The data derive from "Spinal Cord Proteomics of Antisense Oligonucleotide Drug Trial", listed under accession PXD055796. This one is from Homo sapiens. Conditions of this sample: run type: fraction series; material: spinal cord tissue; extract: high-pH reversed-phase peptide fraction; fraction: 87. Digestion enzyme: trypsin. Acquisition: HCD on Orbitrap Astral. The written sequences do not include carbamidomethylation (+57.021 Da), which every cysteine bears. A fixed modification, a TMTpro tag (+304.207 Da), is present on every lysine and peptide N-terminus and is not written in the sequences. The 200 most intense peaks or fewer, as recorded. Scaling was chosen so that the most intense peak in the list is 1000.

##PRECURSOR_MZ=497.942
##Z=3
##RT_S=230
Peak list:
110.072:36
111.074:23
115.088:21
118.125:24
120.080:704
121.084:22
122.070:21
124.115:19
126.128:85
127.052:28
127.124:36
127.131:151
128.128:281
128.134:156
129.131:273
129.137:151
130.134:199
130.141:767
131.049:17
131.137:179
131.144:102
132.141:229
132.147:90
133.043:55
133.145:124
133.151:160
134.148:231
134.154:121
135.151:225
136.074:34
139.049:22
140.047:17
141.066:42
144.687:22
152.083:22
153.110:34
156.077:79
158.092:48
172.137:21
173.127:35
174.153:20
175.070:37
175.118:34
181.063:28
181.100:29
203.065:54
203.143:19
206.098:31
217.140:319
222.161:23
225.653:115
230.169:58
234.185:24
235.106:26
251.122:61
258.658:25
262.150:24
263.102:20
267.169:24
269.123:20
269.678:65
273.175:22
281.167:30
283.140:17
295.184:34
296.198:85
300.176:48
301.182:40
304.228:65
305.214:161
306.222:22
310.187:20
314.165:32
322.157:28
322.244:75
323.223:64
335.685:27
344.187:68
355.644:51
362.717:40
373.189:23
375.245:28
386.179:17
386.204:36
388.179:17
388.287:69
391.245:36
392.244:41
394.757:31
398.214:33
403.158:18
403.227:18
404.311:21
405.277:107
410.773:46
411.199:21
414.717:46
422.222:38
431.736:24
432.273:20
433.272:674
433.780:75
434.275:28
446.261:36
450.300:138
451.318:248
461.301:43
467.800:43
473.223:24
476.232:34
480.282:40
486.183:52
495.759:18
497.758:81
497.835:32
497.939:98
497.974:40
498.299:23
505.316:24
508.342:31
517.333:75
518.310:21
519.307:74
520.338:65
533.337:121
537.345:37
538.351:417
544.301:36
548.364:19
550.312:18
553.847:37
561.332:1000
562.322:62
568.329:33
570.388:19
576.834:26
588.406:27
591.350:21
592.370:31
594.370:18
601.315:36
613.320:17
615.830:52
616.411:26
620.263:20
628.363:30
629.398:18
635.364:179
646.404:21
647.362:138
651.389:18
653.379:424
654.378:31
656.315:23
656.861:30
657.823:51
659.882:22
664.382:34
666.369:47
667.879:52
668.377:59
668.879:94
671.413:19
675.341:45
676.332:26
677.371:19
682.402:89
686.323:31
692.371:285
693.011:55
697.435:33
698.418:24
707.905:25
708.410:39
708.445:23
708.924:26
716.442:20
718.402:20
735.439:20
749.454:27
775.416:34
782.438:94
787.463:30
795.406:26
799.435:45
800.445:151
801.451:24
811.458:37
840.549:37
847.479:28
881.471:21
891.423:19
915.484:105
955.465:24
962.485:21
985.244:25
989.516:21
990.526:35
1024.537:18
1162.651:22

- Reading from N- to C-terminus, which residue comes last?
  Lysine (K).

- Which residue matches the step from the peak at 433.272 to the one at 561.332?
  Spacing 128.060 -> glutamine (Q), residue mass 128.059.

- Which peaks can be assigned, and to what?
  - y1, 451.318
- y2, 538.351
- y2^2+, 269.678
- y3, 653.379
- y4, 800.445
- b1, 433.272
- b2, 561.332
- b3, 692.371
- y2-H2O, 520.338
- y3-H2O, 635.364
- y4-H2O, 782.438
- b2-NH3, 544.301
- b3-NH3, 675.341
- a1, 405.277
- a2, 533.337
- a3, 664.382
- precursor^3+, 497.939
- DS-CO internal, 175.070
- DS internal, 203.065
- FD-CO internal, 235.106
- FD internal, 263.102
- imm F, 120.080
- whole tag, 305.214
- reporter ion, 126.128
- reporter ion, 127.124
- reporter ion, 127.131
- reporter ion, 128.128
- reporter ion, 128.134
- reporter ion, 129.131
- reporter ion, 129.137
- reporter ion, 130.134
- reporter ion, 130.141
- reporter ion, 131.137
- reporter ion, 131.144
- reporter ion, 132.141
- reporter ion, 132.147
- reporter ion, 133.145
- reporter ion, 133.151
- reporter ion, 134.148
- reporter ion, 134.154
- reporter ion, 135.151
- imm F M+1, 121.084
- b1 M+1, 434.275
- y3 M+1, 654.378
- y4 M+1, 801.451

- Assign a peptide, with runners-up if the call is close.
  QQMFDSK (confidence 0.99)

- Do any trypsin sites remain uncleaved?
  No missed sites.

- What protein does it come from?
  Tubulin beta-2A chain (TUBB2A, Q13885), residues 291 to 297; it is shared, with other genes numbering 1.